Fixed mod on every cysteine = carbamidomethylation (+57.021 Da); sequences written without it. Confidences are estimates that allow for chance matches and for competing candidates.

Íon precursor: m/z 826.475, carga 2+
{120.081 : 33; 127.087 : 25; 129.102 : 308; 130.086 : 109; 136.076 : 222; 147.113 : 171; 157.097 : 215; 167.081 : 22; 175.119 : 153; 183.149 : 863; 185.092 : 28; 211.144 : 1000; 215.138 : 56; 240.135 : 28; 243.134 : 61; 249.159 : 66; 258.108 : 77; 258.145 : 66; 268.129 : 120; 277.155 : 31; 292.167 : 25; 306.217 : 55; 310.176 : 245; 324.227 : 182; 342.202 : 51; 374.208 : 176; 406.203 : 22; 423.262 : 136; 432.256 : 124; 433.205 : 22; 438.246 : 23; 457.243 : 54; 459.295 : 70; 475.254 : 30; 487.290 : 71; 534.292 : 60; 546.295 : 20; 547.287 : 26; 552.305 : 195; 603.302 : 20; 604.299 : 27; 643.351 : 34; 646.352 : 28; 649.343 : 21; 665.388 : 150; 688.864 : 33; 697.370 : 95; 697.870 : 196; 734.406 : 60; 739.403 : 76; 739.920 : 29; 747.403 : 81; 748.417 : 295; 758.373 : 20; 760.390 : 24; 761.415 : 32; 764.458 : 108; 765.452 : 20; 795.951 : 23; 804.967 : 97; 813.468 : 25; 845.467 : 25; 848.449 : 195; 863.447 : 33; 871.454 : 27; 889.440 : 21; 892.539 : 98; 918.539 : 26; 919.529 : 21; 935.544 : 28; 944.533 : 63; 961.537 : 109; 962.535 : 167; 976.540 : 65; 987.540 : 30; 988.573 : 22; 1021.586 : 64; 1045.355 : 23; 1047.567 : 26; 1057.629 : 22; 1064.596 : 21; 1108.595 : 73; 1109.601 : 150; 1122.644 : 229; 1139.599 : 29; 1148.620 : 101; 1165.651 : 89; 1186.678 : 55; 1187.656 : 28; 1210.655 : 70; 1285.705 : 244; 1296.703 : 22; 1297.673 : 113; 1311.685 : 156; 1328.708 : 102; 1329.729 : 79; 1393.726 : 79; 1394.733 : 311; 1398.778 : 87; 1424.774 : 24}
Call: LPIYTEK[Carbamyl]VIELYK (90%)
PTMs: carbamylation on K7; Elemental formula: C79H126N16O22; Theoretical neutral mass: 1650.9233 Da; Backbone bonds with an ion: 11 of 12; Protein match: Myosin motor domain-containing protein (DPMN_026642, A0A9D4RDQ0); Precursor neutral mass: 1650.935 Da
Annotated peaks: 129.102 -> y1-H2O; 130.086 -> y1-NH3; 136.076 -> imm Y; 147.113 -> y1; 183.149 -> a2; 211.144 -> b2; 215.138 -> internal IE-CO; 243.134 -> internal IE; 249.159 -> internal IY-CO; 277.155 -> internal IY; 292.167 -> y2-H2O; 306.217 -> b3-H2O; 310.176 -> y2; 324.227 -> b3; 342.202 -> internal VIE; 374.208 -> internal PIY; 423.262 -> y3; 459.295 -> a4; 475.254 -> internal PIYT; 487.290 -> b4; 534.292 -> y4-H2O; 552.305 -> y4; 604.299 -> internal PIYTE; 665.388 -> y5; 761.415 -> y12-NH3²⁺; 764.458 -> y6; 871.454 -> b7-NH3; 918.539 -> y7-NH3; 935.544 -> y7; 987.540 -> b8; 1047.567 -> y8-NH3; 1064.596 -> y8; 1148.620 -> y9-NH3; 1165.651 -> y9; 1311.685 -> y10-NH3; 1328.708 -> y10; 1424.774 -> y11-NH3

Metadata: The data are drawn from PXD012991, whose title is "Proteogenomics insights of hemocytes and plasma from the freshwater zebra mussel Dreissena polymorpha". The sample was sourced from Dreissena polymorpha. enzyme=trypsin. The spectra were recorded on Q Exactive.